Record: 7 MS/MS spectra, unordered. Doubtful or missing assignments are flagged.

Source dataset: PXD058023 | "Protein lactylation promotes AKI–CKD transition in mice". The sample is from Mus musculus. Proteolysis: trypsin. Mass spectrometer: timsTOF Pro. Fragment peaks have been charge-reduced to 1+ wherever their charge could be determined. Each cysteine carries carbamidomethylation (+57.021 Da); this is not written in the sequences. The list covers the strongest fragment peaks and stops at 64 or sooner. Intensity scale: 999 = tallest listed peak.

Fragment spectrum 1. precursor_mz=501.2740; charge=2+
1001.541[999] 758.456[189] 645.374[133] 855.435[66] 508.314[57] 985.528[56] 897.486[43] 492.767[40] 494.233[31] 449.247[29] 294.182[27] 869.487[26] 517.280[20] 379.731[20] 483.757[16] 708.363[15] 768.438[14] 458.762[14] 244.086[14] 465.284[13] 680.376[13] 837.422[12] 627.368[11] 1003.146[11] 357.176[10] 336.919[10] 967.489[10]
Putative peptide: NELHK(hib)FK [fairly high]
Bonds covered: 5 of 6
Ion assignments: 294.182 (y2); 357.176 (b3); 379.731 (y5^2); 465.284 (internal LHK(hib)); 492.767 (precursor-NH3^2); 494.233 (b4); 508.314 (y3); 645.374 (y4); 680.376 (a5); 708.363 (b5); 758.456 (y5); 837.422 (b6-H2O); 855.435 (b6); 869.487 (y6-H2O); 1001.541 (precursor)

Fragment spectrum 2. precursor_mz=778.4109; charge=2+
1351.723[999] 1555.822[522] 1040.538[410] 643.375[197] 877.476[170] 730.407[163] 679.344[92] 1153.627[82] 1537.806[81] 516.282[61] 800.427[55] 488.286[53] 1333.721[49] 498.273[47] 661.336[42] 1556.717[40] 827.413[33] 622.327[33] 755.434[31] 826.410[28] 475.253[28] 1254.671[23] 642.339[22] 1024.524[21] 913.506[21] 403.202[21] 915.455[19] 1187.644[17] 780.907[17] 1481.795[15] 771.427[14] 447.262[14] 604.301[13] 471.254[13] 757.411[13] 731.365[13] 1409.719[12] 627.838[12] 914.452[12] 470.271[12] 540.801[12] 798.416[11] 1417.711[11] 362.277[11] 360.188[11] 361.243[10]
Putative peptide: GFPTIYFSPANK(hib)K [fairly high]
Bonds covered: 9 of 12
Ion assignments: 361.243 (y2); 475.253 (internal PTIY); 488.286 (a5); 498.273 (b5-H2O); 516.282 (b5); 627.838 (y10^2); 643.375 (y5); 661.336 (b6-H2O); 679.344 (b6); 730.407 (y6); 798.416 (a7); 826.410 (b7); 877.476 (y7); 1040.538 (y8); 1153.627 (y9); 1254.671 (y10); 1333.721 (y11-H2O); 1351.723 (y11); 1409.719 (b12); 1555.822 (precursor)

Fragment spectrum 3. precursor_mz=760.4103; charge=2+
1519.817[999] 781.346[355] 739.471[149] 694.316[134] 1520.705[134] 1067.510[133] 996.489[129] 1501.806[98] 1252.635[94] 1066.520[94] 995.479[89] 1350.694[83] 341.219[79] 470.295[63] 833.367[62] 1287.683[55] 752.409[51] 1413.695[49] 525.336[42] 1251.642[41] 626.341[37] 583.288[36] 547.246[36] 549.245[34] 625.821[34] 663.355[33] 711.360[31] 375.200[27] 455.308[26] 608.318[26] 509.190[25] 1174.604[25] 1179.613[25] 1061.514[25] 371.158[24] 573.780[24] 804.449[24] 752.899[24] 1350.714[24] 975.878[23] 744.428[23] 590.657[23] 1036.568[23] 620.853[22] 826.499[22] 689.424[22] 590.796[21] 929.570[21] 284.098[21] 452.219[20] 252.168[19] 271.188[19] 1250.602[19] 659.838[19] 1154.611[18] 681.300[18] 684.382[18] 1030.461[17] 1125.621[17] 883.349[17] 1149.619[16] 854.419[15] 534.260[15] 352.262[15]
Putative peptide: GIVALAK(hib)SFNEER [fairly high]
Bonds covered: 7 of 12
Ion assignments: 252.168 (b3-H2O); 341.219 (b4); 470.295 (internal ALAK(hib)); 525.336 (b6); 547.246 (y4); 625.821 (y10^2); 694.316 (y5); 739.471 (b7); 781.346 (y6); 826.499 (b8); 995.479 (y7); 1066.520 (y8); 1519.817 (precursor)

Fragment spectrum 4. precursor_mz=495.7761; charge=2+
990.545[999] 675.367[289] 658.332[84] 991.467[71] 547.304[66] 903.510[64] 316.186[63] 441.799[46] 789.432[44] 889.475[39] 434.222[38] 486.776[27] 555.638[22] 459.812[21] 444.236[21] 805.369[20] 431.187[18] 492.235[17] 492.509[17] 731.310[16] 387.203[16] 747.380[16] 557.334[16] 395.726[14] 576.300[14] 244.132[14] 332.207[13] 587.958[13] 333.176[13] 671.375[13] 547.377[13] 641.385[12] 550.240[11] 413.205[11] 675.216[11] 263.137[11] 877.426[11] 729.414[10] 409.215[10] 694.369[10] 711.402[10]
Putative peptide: no reliable match

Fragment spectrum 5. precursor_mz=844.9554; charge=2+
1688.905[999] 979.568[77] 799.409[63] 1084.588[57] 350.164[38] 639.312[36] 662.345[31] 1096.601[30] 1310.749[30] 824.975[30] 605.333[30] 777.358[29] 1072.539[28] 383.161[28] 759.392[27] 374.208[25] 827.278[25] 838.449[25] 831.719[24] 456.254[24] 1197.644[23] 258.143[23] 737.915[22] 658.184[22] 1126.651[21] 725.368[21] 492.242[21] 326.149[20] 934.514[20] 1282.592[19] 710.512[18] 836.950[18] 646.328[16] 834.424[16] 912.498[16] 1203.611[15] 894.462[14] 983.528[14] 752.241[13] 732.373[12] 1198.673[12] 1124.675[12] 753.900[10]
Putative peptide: SQYLLTAIHK(hib)WDK [medium] / SQYLLTAIHKWDK(hib) [very low]
Ion assignments (best match): 492.242 (b4); 605.333 (b5); 662.345 (y4); 759.392 (b7-H2O); 799.409 (y5); 912.498 (y6); 983.528 (y7); 1084.588 (y8); 1197.644 (y9); 1310.749 (y10); 1688.905 (precursor)

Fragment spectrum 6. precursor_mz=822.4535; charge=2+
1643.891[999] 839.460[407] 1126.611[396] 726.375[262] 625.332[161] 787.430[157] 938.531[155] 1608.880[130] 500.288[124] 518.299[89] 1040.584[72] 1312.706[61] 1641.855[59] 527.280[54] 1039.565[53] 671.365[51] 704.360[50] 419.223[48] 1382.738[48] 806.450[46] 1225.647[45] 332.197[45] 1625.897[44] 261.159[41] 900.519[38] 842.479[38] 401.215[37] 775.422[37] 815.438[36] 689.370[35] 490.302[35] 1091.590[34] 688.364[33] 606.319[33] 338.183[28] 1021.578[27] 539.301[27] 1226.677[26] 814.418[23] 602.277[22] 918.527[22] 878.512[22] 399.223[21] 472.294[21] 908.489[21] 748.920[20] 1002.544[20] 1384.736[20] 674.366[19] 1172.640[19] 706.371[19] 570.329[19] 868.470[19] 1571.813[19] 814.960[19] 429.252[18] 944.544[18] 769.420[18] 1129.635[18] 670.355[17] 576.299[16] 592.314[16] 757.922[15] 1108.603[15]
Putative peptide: FLASVSTVLTSK(lac)YR [very low] / FIASVSTVLTSK(lac)YR [very low]
Ion assignments (best match): 261.159 (b2); 332.197 (b3); 338.183 (y2); 401.215 (b4-H2O); 419.223 (b4); 490.302 (a5); 500.288 (b5-H2O); 518.299 (b5); 625.332 (y4); 688.364 (b7-H2O); 706.371 (b7); 726.375 (y5); 748.920 (y13^2); 787.430 (b8-H2O); 839.460 (y6); 900.519 (b9-H2O); 918.527 (b9); 938.531 (y7); 1021.578 (y8-H2O); 1039.565 (y8); 1108.603 (y9-H2O); 1126.611 (y9); 1312.706 (y11); 1643.891 (precursor)

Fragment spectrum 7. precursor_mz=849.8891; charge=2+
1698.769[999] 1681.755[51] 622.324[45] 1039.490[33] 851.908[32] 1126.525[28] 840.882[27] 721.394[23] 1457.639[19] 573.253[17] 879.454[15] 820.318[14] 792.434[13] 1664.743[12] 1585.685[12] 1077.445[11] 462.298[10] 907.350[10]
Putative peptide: LQDDTSCSAVCK(hib)TK [fairly high]
Bonds covered: 9 of 13
Ion assignments: 462.298 (y3); 573.253 (b5); 622.324 (y4); 721.394 (y5); 792.434 (y6); 820.318 (b7); 840.882 (precursor-H2O^2); 879.454 (y7); 907.350 (b8); 1039.490 (y8); 1077.445 (b10); 1126.525 (y9); 1457.639 (y12); 1585.685 (y13); 1698.769 (precursor)